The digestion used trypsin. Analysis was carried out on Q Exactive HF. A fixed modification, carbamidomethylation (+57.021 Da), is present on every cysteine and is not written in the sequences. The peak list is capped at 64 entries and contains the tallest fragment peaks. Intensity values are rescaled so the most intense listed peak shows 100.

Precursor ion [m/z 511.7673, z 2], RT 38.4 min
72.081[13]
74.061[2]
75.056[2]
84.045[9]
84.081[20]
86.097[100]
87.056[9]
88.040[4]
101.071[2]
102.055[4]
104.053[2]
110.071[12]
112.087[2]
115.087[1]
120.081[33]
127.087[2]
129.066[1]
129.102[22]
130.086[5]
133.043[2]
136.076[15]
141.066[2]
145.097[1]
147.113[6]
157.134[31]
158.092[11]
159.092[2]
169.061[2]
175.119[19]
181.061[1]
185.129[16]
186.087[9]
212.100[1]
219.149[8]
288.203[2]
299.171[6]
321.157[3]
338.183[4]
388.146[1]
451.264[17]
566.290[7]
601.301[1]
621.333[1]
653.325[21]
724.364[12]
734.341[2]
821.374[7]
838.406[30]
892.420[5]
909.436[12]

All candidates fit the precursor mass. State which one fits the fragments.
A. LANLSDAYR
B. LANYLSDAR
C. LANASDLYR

The answer is C, LANASDLYR.

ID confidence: high, 99%
Interpreted peaks: [(175.119, "y1"), (338.183, "y2"), (451.264, "y3"), (566.290, "y4"), (653.325, "y5"), (724.364, "y6"), (838.406, "y7"), (909.436, "y8"), (185.129, "b2"), (299.171, "b3"), (158.092, "y1-NH3"), (321.157, "y2-NH3"), (821.374, "y7-NH3"), (892.420, "y8-NH3"), (157.134, "a2"), (186.087, "internal-AN"), (388.146, "internal-NASD"), (86.097, "Imm-L/I"), (87.056, "Imm-N"), (88.040, "Imm-D"), (112.087, "Imm-R-NH3"), (136.076, "Imm-Y")]